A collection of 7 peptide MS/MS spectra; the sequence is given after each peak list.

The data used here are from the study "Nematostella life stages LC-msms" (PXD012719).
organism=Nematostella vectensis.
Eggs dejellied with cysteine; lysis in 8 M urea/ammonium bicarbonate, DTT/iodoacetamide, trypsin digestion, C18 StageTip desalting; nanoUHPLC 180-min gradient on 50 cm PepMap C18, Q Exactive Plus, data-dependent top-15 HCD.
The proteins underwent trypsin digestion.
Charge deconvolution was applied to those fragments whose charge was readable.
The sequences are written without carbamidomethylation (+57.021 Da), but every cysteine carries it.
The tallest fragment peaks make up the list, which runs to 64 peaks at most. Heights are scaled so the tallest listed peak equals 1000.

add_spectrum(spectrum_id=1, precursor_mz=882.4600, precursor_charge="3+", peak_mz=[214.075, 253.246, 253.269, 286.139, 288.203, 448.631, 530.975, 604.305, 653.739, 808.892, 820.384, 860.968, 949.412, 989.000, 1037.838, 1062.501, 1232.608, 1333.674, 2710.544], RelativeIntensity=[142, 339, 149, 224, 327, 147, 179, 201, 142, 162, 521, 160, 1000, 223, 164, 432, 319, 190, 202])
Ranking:
1. GVDNTATSVLQILTGLLESESNDLR (90%)
Theoretical neutral mass: 2644.3556 Da
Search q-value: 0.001
Ion assignments:
* 949.412 = y8
* 820.384 = y7
* 1062.501 = y9
* 288.203 = y2
* 1232.608 = y11
* 604.305 = y5
* 1333.674 = y12

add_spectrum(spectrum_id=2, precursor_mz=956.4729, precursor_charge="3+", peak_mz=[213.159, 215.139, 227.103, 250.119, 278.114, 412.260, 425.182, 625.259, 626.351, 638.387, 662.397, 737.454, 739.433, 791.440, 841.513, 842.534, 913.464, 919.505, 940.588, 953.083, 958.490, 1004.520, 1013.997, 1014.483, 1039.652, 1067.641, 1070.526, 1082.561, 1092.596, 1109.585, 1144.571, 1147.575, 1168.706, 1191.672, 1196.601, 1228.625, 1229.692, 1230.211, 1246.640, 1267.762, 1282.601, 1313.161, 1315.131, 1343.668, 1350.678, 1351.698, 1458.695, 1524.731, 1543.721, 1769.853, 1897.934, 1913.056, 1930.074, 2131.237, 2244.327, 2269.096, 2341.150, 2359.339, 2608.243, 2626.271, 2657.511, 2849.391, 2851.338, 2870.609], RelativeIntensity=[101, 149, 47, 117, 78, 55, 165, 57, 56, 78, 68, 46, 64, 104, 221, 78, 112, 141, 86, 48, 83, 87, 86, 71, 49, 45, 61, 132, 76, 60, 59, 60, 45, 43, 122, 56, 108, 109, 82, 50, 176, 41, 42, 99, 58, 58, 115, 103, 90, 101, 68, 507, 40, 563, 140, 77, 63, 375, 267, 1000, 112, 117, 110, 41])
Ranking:
1. ELPEIIREEHYDFNYQEFQVLR (90%)
Theoretical neutral mass: 2866.3926 Da
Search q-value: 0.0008
Ion assignments:
* 2608.243 = y20-17
* 425.182 = internal FNY
* 215.139 = a2
* 919.505 = y7
* 1082.561 = y8
* 1196.601 = y9
* 1458.695 = y11
* 791.440 = y6
* 1524.731 = b12
* 1343.668 = y10
* 1246.640 = b10
* 662.397 = y5
* 1109.585 = b9
* 1228.625 = b10-18

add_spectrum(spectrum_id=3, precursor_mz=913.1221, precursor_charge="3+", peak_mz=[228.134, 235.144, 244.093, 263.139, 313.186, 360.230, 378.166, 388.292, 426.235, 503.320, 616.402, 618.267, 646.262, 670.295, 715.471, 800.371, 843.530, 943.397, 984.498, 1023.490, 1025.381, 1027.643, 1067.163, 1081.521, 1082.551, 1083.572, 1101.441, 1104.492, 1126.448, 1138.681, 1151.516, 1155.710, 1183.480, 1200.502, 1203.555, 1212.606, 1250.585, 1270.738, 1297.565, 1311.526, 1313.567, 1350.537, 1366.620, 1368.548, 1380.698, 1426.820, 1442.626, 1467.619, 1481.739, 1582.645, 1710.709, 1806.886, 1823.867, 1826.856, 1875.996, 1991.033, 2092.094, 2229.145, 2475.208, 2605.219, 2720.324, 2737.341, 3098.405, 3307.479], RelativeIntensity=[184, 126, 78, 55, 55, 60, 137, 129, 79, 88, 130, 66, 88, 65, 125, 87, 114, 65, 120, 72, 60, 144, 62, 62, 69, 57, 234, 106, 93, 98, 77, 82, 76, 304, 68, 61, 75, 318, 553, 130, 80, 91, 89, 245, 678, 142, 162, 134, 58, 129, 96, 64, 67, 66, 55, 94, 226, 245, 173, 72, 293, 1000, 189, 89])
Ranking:
1. YVDMHTDYTGQGVDQLAQVIDKIK (99%)
Theoretical neutral mass: 2736.3429 Da
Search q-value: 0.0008
Ion assignments:
* 2737.341 = parent
* 1270.738 = y11
* 1368.548 = b12
* 2229.145 = y20
* 2092.094 = y19
* 2475.208 = y22
* 1027.643 = y9
* 1426.820 = y13
* 378.166 = b3
* 1467.619 = b13
* 1311.526 = b11
* 616.402 = y5
* 388.292 = y3
* 1582.645 = b14
* 235.144 = a2
* 715.471 = y6
* 843.530 = y7
* 1138.681 = y10-17
* 1710.709 = b15
* 1991.033 = y18
* 1126.448 = b9
* 1350.537 = b12-18
* 503.320 = y4
* 646.262 = b5
* 1155.710 = y10
* 1183.480 = b10
* 618.267 = a5
* 263.139 = b2
* 1875.996 = y17
* 313.186 = internal QLA

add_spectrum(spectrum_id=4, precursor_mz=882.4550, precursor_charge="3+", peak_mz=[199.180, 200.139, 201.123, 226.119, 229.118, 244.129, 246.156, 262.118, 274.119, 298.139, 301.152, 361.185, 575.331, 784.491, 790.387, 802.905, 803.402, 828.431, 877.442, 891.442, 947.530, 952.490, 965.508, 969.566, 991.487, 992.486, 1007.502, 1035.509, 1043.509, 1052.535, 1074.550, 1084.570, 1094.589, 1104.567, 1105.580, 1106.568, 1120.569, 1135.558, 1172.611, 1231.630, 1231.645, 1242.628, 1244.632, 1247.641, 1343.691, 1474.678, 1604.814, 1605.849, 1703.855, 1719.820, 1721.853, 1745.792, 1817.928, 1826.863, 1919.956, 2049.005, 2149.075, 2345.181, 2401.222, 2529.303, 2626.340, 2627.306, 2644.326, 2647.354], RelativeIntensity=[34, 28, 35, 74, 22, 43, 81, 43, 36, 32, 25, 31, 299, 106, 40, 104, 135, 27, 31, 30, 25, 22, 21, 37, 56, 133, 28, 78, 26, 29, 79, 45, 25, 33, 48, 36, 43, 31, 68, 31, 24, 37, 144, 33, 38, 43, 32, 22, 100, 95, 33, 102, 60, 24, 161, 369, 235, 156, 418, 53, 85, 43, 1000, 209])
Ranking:
1. DKGPVVETYIGFIESYRDPFGVR picked at isotope +1 (85%)
2. none of these (15%)
Theoretical neutral mass: 2643.3333 Da
Ion assignments:
* 2644.326 = parent
* 2401.222 = y21
* 2049.005 = y17
* 575.331 = y5
* 2149.075 = b19-18
* 1919.956 = y16
* 992.486 = y8-17
* 1074.550 = y18^2
* 1035.509 = b18^2
* 226.119 = b2-18
* 1172.611 = y20^2
* 2529.303 = y22
* 1084.570 = b10-18
* 244.129 = b2
* 891.442 = b16-17^2
* 828.431 = y14^2
* 301.152 = b3

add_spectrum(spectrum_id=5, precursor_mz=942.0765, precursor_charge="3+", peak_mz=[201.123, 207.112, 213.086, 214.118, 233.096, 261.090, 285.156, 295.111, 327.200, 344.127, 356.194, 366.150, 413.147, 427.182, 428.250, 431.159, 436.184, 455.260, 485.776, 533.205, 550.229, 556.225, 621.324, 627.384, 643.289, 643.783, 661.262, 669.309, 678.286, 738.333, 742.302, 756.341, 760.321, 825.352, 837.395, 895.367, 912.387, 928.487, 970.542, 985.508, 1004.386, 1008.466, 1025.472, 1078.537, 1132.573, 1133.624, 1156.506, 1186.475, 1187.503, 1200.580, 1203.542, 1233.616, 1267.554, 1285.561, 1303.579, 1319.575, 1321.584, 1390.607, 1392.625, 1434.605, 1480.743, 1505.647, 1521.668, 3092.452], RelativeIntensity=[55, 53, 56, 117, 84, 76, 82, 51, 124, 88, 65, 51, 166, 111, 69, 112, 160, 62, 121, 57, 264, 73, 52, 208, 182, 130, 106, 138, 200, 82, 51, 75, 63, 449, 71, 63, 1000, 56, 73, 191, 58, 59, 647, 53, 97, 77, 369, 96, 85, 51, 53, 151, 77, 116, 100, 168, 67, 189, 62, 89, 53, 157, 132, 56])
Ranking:
1. EMTSPDVDELSVMAYMLSFQNCEK (99%)
Theoretical neutral mass: 2823.2111 Da
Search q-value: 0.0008
Ion assignments:
* 912.387 = y7
* 1025.472 = y8
* 825.352 = y6
* 1156.506 = y9
* 550.229 = y4
* 678.286 = y5
* 1390.607 = y11
* 1319.575 = y10
* 436.184 = y3
* 1505.647 = b14
* 669.309 = internal PDVDEL
* 1521.668 = y12
* 1285.561 = b12-18
* 431.159 = b4-18
* 427.182 = internal PDVD
* 661.262 = b6
* 1303.579 = b12
* 1186.475 = b11-18
* 1434.605 = b13
* 344.127 = b3-18
* 233.096 = a2
* 261.090 = b2
* 556.225 = internal PDVDE
* 895.367 = y7-17
* 760.321 = b7
* 1004.386 = b9
* 533.205 = y4-17
* 213.086 = internal PD
* 201.123 = internal LS
* 742.302 = b7-18
* 295.111 = internal YM
* 366.150 = internal MAY

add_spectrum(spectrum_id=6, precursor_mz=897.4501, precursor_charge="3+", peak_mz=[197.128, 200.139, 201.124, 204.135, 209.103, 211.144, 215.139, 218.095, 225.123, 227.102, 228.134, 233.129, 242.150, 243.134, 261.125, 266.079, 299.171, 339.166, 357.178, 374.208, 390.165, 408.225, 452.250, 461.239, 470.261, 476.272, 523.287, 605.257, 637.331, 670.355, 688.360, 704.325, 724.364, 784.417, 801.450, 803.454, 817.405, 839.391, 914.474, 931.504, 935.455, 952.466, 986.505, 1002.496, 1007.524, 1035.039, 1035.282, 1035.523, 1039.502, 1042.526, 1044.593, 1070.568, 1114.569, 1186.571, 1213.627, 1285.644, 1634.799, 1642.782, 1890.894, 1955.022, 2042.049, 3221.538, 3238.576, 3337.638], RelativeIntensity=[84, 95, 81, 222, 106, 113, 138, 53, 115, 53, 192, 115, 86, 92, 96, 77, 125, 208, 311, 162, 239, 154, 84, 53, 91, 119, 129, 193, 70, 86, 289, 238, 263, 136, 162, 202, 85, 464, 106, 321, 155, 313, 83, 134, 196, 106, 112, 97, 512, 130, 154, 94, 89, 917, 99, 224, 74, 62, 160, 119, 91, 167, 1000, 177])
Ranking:
1. EINIAFLPYESQVFSLDSTQGFGK (99%)
Theoretical neutral mass: 2689.3275 Da
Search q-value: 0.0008
Ion assignments:
* 1186.571 = y11
* 1039.502 = y10
* 839.391 = y8
* 952.466 = y9
* 357.178 = b3
* 688.360 = b6
* 724.364 = y7
* 390.165 = internal PYE
* 704.325 = internal PYESQV
* 1285.644 = y12
* 204.135 = y2
* 339.166 = b3-18
* 605.257 = internal PYESQ
* 228.134 = internal IN
* 374.208 = internal LPY
* 801.450 = b7
* 935.455 = y9-17
* 408.225 = y4
* 215.139 = a2
* 784.417 = b7-17
* 523.287 = b5-18
* 299.171 = internal NIA
* 225.123 = b2-18
* 233.129 = internal PY-28
* 211.144 = internal LP
* 261.125 = internal PY
* 200.139 = internal IN-28
* 243.134 = b2
* 470.261 = b4
* 670.355 = b6-18
* 452.250 = b4-18
* 201.124 = internal SL
* 1634.799 = b14-17
* 637.331 = y6

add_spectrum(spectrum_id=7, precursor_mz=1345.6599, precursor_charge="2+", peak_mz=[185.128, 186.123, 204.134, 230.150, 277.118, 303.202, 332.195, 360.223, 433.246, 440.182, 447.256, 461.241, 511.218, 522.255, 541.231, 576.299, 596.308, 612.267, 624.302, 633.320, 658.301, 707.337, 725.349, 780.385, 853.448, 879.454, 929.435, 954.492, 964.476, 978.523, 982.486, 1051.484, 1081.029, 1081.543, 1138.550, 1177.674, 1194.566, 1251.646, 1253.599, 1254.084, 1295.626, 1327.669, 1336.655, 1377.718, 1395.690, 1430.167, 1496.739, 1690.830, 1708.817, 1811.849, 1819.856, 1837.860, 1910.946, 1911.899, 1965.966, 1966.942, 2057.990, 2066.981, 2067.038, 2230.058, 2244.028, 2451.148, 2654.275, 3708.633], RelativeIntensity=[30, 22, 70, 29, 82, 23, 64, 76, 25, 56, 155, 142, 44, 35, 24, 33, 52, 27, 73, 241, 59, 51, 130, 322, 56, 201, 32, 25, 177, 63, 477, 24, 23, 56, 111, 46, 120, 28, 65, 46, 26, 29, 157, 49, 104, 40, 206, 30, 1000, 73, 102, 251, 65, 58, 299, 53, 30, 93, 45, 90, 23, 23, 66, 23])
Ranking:
1. AIFEYTKEPDTGSLCVVFGESGVGK (99%)
Theoretical neutral mass: 2689.2945 Da
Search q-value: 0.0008
Ion assignments:
* 1708.817 = y17
* 982.486 = b8
* 780.385 = y8
* 1965.966 = y19
* 1837.860 = y18
* 633.320 = y7
* 1496.739 = y15
* 879.454 = y9
* 964.476 = b8-18
* 1336.655 = parent-18^2
* 447.256 = y5
* 461.241 = b4
* 725.349 = b6
* 1194.566 = b10
* 1138.550 = y11
* 1395.690 = y14
* 1819.856 = y18-18
* 2066.981 = y20
* 2230.058 = y21
* 277.118 = internal FE
* 360.223 = y4
* 624.302 = b5
* 1811.849 = b16
* 204.134 = y2
* 1253.599 = y23^2
* 332.195 = b3
* 978.523 = y10
* 853.448 = b7
* 440.182 = internal FEY
* 596.308 = a5
* 707.337 = b6-18
* 522.255 = internal EYTK
* 576.299 = y6
* 185.128 = b2
* 2057.990 = b18
* 230.150 = internal TK
* 1251.646 = y12
* 1295.626 = b11
* 954.492 = a8
* 433.246 = a4
* 541.231 = internal FEYT
* 303.202 = y3
* 2244.028 = b20
* 186.123 = y2-18